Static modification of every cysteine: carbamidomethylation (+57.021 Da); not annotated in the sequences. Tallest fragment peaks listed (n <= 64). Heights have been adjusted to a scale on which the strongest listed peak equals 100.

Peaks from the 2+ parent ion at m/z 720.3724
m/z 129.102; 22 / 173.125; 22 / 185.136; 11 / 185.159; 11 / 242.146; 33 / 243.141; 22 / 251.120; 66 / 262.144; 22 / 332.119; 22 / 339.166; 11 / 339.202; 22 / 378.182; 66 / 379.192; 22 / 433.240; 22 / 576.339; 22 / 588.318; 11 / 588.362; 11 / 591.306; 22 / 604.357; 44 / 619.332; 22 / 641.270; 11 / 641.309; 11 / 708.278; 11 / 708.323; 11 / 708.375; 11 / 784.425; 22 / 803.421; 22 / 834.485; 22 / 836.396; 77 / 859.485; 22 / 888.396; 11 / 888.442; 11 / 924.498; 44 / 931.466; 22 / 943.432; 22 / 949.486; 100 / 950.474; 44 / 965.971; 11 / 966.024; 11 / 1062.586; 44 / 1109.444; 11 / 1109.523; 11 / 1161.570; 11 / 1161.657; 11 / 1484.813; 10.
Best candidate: MFVLLMNTLDSR, 90%
Formula: C63H106N16O18S2
Theoretical neutral mass: 1438.7312 Da
Bonds covered: 5 of 11
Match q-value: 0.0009
Stretches of unproven order: M1-V3, M6-N7, L9-R12
What each peak is:
m/z 129.102; 22 (n/a) / 173.125; 22 (n/a) / 185.136; 11 (n/a) / 185.159; 11 (n/a) / 242.146; 33 (n/a) / 243.141; 22 (n/a) / 251.120; 66 (a2) / 262.144; 22 (n/a) / 332.119; 22 (n/a) / 339.166; 11 (n/a) / 339.202; 22 (n/a) / 378.182; 66 (b3) / 379.192; 22 (n/a) / 433.240; 22 (n/a) / 576.339; 22 (n/a) / 588.318; 11 (n/a) / 588.362; 11 (n/a) / 591.306; 22 (y5) / 604.357; 44 (b5) / 619.332; 22 (n/a) / 641.270; 11 (n/a) / 641.309; 11 (n/a) / 708.278; 11 (n/a) / 708.323; 11 (n/a) / 708.375; 11 (n/a) / 784.425; 22 (n/a) / 803.421; 22 (n/a) / 834.485; 22 (n/a) / 836.396; 77 (y7) / 859.485; 22 (n/a) / 888.396; 11 (n/a) / 888.442; 11 (n/a) / 924.498; 44 (n/a) / 931.466; 22 (y8-18) / 943.432; 22 (n/a) / 949.486; 100 (y8) / 950.474; 44 (b8) / 965.971; 11 (n/a) / 966.024; 11 (n/a) / 1062.586; 44 (n/a) / 1109.444; 11 (n/a) / 1109.523; 11 (n/a) / 1161.570; 11 (b10-17) / 1161.657; 11 (n/a) / 1484.813; 10 (n/a).

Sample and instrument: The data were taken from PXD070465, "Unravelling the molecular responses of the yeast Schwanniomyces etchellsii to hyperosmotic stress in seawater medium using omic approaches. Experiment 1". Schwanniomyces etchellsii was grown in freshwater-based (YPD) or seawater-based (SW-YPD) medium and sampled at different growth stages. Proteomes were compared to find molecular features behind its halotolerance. Sample details: organism: Schwanniomyces etchellsii; strain: CECT 11406; material: yeast cells. Cleaved with trypsin. MS instrument: TripleTOF 6600+.